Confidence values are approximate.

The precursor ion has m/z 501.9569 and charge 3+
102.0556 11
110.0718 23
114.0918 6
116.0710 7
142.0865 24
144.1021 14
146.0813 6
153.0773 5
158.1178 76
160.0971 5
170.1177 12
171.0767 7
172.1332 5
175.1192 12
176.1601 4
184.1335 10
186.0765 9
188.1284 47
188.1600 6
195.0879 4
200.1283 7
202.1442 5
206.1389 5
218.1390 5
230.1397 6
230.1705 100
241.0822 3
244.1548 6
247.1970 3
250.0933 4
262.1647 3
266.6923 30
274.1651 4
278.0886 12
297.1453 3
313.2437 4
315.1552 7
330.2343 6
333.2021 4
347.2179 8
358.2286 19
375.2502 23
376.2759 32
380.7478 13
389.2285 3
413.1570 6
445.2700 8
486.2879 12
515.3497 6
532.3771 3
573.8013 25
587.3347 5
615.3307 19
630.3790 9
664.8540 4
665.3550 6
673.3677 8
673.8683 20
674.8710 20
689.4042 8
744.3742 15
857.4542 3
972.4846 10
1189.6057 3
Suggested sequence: [TMT6plex]-QQEELDRK[TMT6plex]
ID confidence: 0.99
Molecular formula: C58[13C]8H112N16[15N]2O21 | Precursor mass error: +2.0 ppm | Share of listed intensity explained: 37% | Bonds covered: 7 of 7 | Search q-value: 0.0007 | Organism: Mus musculus | Stretches of unproven order: none
What each peak is:
y1+: 376.2759
y2+: 532.3771
y2++: 266.6923
y4++: 380.7478
y5++: 445.2700
b1+: 358.2286
b2+: 486.2879
b3+: 615.3307
b4+: 744.3742
b5+: 857.4542
b6+: 972.4846
y2-NH3+: 515.3497
y3-NH3+: 630.3790
a1+: 330.2343
a3+: 587.3347
E immonium: 102.0556
cleaved tag: 230.1705

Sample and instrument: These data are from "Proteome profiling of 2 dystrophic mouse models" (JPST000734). The sample was taken from Mus musculus. The protease used was trypsin. Fragment spectra were generated by HCD and measured on Q Exactive.